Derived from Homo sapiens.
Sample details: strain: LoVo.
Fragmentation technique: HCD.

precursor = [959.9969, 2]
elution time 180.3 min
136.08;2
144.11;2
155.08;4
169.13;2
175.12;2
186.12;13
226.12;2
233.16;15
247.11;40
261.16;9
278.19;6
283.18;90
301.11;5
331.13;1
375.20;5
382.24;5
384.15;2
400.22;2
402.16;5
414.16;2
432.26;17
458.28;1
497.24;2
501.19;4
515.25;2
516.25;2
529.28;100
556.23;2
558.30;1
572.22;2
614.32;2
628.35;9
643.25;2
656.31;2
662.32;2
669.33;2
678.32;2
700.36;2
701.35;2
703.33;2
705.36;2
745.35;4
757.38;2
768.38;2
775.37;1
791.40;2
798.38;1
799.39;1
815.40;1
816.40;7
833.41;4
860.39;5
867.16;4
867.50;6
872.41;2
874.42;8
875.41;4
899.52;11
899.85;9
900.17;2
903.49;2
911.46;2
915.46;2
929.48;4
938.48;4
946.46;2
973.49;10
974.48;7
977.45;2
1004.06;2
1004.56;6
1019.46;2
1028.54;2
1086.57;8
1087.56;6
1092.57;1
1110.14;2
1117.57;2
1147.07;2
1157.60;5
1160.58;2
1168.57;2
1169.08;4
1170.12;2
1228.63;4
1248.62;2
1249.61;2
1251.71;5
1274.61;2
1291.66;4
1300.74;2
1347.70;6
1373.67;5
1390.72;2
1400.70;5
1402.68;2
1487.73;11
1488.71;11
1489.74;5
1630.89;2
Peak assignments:
247.11,y2 +PM
375.20,y3 +K
529.28,y5 +PG
628.35,y6 +V
874.42,y8 +DM
973.49,y9 +V
1086.57,y10 +I
1157.60,y11 +A
1228.63,y12 +A
1400.70,y14 +GD
432.26,b3 +(carb)-FLK
833.41,b8
1160.58,b11 +IVD
1291.66,b12 +M
1390.72,b13 +V
1487.73,b14 +P
558.30,b5-H2O
745.35,b7-NH3
815.40,b8-H2O
816.40,b8-NH3
929.48,b9-NH3
1028.54,b10-NH3
1274.61,b12-NH3
1373.67,b13-NH3
155.08,internal PG
186.12,internal GK
283.18,internal PGK
331.13,internal SGDA
382.24,internal VPGK
Candidate: (carb)-FLKSGDAAIVDMVPGKPM
Posterior probability: 90%
Competing matches: FLK(carb)SGDAAIVDMVPGKPM, 10%
PTMs: carbamylation on the N-terminus; Calculated monoisotopic mass: 1917.9692 Da; Matched intensity: 62%; Backbone bonds with an ion: 13 of 17; Order taken from the database: F1-K3, G5-D6, P17-M18